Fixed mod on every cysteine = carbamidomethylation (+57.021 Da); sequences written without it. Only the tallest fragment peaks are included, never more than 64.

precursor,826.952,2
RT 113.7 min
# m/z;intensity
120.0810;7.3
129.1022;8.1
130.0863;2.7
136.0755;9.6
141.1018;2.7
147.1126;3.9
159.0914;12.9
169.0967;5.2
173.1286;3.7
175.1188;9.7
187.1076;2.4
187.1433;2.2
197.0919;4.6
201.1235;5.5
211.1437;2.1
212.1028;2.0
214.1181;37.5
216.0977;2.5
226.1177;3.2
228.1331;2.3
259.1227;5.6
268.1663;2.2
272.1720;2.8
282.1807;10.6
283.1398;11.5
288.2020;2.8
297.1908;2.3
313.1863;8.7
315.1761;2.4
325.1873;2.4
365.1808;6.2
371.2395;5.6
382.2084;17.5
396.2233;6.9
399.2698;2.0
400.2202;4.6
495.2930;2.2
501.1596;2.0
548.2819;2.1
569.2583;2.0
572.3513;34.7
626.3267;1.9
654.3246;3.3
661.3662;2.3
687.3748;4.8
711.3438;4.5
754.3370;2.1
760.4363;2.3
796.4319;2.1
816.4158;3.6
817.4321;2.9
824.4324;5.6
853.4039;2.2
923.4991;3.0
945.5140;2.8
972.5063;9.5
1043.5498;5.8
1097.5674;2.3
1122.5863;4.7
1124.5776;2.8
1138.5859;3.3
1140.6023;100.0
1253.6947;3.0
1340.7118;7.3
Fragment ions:
175.1188	y1
288.2020	y2
572.3513	y5
687.3748	y6
816.4158	y7
972.5063	y9
1043.5498	y10
1140.6023	y11
1253.6947	y12
1340.7118	y13
214.1181	b2
313.1863	b3
400.2202	b4
1138.5859	b12
1122.5863	y11-H2O
197.0919	b2-NH3
382.2084	b4-H2O
495.2930	b5-H2O
141.1018	PA-CO internal
169.0967	PA internal
173.1286	SI-CO internal
187.1076	VS internal
201.1235	SI internal
211.1437	IP internal
226.1177	PAG internal
228.1331	QV internal
282.1807	IPA internal
325.1873	PAGV internal
569.2583	PAGVED internal
Candidate peptides:
1. VNVSIPAGVEDGQVLR (confident, 99%)
Calculated monoisotopic mass: 1651.8893 Da
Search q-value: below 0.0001

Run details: Taxonomy: Schistosoma mansoni. Conditions of this sample: material: male head; time: adult, 45 days after mouse infection; sex: male. The sample was digested using trypsin.